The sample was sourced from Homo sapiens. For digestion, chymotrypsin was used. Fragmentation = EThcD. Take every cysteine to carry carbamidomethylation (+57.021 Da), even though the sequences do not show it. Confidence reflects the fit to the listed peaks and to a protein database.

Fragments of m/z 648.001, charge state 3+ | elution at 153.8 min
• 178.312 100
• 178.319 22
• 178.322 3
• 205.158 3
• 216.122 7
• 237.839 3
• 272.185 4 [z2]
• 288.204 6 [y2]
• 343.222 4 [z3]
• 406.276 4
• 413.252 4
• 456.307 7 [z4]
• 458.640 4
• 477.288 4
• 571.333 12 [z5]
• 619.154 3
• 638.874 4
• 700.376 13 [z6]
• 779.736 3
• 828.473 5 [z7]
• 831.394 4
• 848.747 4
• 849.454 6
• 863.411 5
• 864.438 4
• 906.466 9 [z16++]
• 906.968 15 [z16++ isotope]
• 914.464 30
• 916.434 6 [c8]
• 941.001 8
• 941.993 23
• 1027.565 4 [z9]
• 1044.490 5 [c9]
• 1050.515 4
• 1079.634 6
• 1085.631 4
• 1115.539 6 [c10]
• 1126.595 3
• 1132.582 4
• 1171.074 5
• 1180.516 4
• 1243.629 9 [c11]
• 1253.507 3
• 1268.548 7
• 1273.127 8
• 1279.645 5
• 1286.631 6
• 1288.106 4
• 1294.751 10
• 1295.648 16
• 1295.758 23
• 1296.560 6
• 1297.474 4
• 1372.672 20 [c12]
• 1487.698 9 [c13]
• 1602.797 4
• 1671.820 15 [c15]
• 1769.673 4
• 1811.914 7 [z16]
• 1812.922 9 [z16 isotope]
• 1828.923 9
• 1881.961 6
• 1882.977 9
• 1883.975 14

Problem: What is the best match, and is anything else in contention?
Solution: {"NDLEDALQQAKEDLARL": 0.99}